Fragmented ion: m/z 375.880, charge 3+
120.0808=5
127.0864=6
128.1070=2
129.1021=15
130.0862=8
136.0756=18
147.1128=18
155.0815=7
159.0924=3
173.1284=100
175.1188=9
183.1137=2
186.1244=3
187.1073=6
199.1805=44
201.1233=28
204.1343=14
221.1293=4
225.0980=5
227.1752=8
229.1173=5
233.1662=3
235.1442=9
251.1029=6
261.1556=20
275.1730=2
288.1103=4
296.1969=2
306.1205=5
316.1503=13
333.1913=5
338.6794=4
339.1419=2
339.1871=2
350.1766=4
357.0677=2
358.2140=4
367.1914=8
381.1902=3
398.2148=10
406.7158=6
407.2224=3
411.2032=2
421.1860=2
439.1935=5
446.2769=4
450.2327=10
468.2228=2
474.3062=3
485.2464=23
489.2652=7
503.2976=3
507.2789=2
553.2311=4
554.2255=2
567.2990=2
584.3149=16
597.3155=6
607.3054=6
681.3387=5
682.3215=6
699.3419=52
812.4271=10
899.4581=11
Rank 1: LLSLDVSHNK (0.99)
Intensity explained: 71%
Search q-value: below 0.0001
Taxon: Dicentrarchus labrax
Measured neutral mass: 1124.618 Da
Fragment matches:
mz,ion
129.1021,y1-H2O
130.0862,y1-NH3
147.1128,y1
173.1284,internal-LS-CO
183.1137,internal-LS-H2O
187.1073,internal-VS
199.1805,a2
201.1233,internal-LS
225.0980,internal-SH
227.1752,b2
229.1173,internal-LD
261.1556,y2
296.1969,b3-H2O
316.1503,internal-SLD
339.1419,internal-SHN
350.1766,y6++
381.1902,y3-NH3
398.2148,y3
406.7158,y7++
439.1935,internal-DVSH
450.2327,y8++
468.2228,y4-NH3
485.2464,y4
584.3149,y5
682.3215,y6-NH3
699.3419,y6
812.4271,y7
899.4581,y8

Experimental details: Sample origin: Dicentrarchus labrax. Experimental condition: material: blood serum. For digestion, trypsin was used. Instrument: Orbitrap Exploris 480.